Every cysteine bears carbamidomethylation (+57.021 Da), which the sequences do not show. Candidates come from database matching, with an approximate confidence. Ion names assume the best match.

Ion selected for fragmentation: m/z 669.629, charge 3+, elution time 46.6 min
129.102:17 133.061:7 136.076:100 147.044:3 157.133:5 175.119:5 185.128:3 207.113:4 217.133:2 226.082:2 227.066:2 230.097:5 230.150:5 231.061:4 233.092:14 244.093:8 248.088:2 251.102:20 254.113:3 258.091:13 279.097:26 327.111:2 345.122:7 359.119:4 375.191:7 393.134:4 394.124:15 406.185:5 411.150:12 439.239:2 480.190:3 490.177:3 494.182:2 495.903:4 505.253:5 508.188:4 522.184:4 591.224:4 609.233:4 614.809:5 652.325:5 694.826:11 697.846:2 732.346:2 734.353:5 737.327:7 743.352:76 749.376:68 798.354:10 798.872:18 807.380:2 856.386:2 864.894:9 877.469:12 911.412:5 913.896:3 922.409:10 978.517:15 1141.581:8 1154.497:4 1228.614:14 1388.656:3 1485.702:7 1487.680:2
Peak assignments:
m/z 136.076: Imm-Y
m/z 175.119: y(1)
m/z 230.097: internal PC-CO
m/z 230.150: internal TK
m/z 231.061: internal DD
m/z 244.093: internal DQ
m/z 251.102: a(2)
m/z 258.091: internal PC
m/z 279.097: b(2)
m/z 327.111: internal PCS-H2O
m/z 345.122: internal PCS
m/z 359.119: internal DDQ
m/z 375.191: y(6)^2
m/z 394.124: b(3)
m/z 406.185: y(3)
m/z 439.239: y(7)^2
m/z 505.253: y(4)
m/z 508.188: internal PCSY
m/z 522.184: b(4)
m/z 609.233: internal PCSYT
m/z 614.809: y(10)^2
m/z 652.325: y(5)
m/z 694.826: y(11)^2
m/z 732.346: y(6)-NH3
m/z 734.353: y(12)-H2O^2
m/z 737.327: internal PCSYTK
m/z 743.352: y(12)^2
m/z 749.376: y(6)
m/z 798.872: y(13)-NH3^2
m/z 807.380: y(13)^2
m/z 856.386: y(14)-NH3^2
m/z 864.894: y(14)^2
m/z 877.469: y(7)
m/z 913.896: y(15)-NH3^2
m/z 922.409: y(15)^2
m/z 978.517: y(8)
m/z 1141.581: y(9)
m/z 1228.614: y(10)
m/z 1388.656: y(11)
m/z 1485.702: y(12)
Ranked matches:
  YDDQPCSYTKPFVCAR, probability 99%
Modifications: only the fixed ones; Calculated monoisotopic mass: 2005.8662 Da; Bond coverage: 14 of 15; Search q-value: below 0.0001; Protein's organism: Dicentrarchus labrax; Order not shown by the fragments: C14-A15

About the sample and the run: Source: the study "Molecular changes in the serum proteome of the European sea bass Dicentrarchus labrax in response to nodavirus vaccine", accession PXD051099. Sampled organism(s): Dicentrarchus labrax. Conditions of this sample: material: blood serum. Peptides were produced with trypsin as the protease. The mass spectrometer used for acquisition was Orbitrap Exploris 480.